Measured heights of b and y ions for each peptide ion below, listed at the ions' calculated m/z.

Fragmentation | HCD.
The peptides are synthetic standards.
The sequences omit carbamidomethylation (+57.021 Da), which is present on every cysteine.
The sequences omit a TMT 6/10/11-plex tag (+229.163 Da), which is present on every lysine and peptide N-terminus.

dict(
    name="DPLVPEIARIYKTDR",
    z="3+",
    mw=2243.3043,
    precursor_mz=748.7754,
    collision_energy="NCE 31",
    mass_to_charge=[1035.604, 1024.599, 950.565, 911.515, 880.498, 845.496, 795.962, 748.937, 748.451, 682.914, 667.406, 654.402, 610.864, 590.854, 555.334, 442.250, 345.197, 175.119],
    RelativeIntensity=[31.0, 2.0, 58.0, 2.0, 6.0, 2.0, 7.0, 45.0, 100.0, 18.0, 1.0, 12.0, 5.0, 1.0, 6.0, 1.0, 56.0, 45.0],
    ann=["b14²⁺", "y6", "y14²⁺", "y5", "b6", "y12²⁺", "y11²⁺", "b11²⁺", "y4", "y9²⁺", "b10²⁺", "b4", "b9²⁺", "y7²⁺", "b3", "b2", "b1", "y1"]
)

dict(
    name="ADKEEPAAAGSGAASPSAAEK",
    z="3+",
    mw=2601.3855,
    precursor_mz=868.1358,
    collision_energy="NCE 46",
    mass_to_charge=[1031.577, 918.509, 902.535, 831.477, 773.492, 771.912, 734.425, 699.885, 671.374, 647.393, 635.856, 600.337, 576.355, 564.819, 516.292, 505.318, 451.771, 416.234, 376.276, 301.207],
    RelativeIntensity=[33.0, 16.0, 23.0, 50.0, 12.0, 29.0, 40.0, 19.0, 25.0, 40.0, 55.0, 95.0, 54.0, 69.0, 85.0, 41.0, 41.0, 63.0, 100.0, 22.0],
    ann=["b5", "y7", "b4", "y6", "b3", "b12²⁺", "y5", "b10²⁺", "b9²⁺", "y4", "b8²⁺", "b7²⁺", "y3", "b6²⁺", "b5²⁺", "y2", "b4²⁺", "b2", "y1", "b1"]
)

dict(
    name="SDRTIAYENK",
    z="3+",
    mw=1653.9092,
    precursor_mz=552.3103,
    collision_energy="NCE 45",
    mass_to_charge=[1279.648, 1165.605, 1067.593, 1036.562, 966.546, 873.499, 853.462, 802.462, 782.425, 689.378, 640.328, 619.361, 612.351, 588.330, 583.306, 518.785, 490.319, 437.253, 432.229, 401.735, 376.276, 345.193, 317.202, 294.669],
    RelativeIntensity=[10.3, 10.3, 13.2, 5.9, 10.3, 11.8, 47.1, 10.3, 57.4, 8.8, 13.2, 82.4, 26.5, 10.3, 35.3, 22.1, 100.0, 20.6, 64.7, 13.2, 70.6, 27.9, 22.1, 45.6],
    ann=["b9", "b8", "y7", "b7", "y6", "b6", "y5", "b5", "y4", "b4", "b9²⁺", "y3", "y8²⁺", "b3", "b8²⁺", "b7²⁺", "y2", "b6²⁺", "b2", "b5²⁺", "y1", "b4²⁺", "b1", "b3²⁺"]
)